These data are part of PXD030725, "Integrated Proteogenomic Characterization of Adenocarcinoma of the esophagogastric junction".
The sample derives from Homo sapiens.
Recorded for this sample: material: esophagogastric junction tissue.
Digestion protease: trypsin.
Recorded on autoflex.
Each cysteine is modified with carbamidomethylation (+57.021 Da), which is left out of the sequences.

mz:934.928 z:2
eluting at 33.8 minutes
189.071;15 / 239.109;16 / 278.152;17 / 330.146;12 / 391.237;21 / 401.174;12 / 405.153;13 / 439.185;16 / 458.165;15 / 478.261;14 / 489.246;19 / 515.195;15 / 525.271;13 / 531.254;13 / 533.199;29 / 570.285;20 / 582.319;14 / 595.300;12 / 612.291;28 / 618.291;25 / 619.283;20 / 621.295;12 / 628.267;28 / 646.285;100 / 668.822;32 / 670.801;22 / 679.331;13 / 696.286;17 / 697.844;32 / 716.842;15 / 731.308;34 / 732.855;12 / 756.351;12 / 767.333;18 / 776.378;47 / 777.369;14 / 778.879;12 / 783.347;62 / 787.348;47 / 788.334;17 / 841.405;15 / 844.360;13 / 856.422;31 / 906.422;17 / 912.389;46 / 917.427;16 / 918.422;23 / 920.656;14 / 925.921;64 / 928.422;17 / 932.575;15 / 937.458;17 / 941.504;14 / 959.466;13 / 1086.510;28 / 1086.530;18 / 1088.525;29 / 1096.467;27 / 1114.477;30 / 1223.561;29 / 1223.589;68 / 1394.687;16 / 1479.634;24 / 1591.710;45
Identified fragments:
- y2, 278.152
- y3, 391.237
- y4, 478.261
- y7, 856.422
- y9, 1086.510
- y10, 1223.561
- y10²⁺, 612.291
- y11²⁺, 668.822
- y13²⁺, 732.855
- y14²⁺, 776.378
- y16²⁺, 906.422
- b2, 189.071
- b6, 533.199
- b7, 646.285
- b8, 783.347
- b9, 912.389
- b11, 1114.477
- b13²⁺, 696.286
- b15, 1591.710
- b5-H2O, 458.165
- b6-H2O, 515.195
- b7-H2O, 628.267
- b11-H2O, 1096.467
- b14-NH3²⁺, 731.308
- b15-H2O²⁺, 787.348
- a7, 618.291
- prec-H2O²⁺, 925.921
Best hit: GMESAGIHETTYNSIMK
Confidence in the match: 99%
Molecular formula: C78H125N21O28S2; Theoretical neutral mass: 1867.8444 Da; Share of listed intensity explained: 57%; Bonds covered: 13 of 16; Observed mass: 1867.841 Da; Peptide ends: one end was not made by the enzyme; Order not fixed by the main ion series: A5-G6, Y12-N13, M16-K17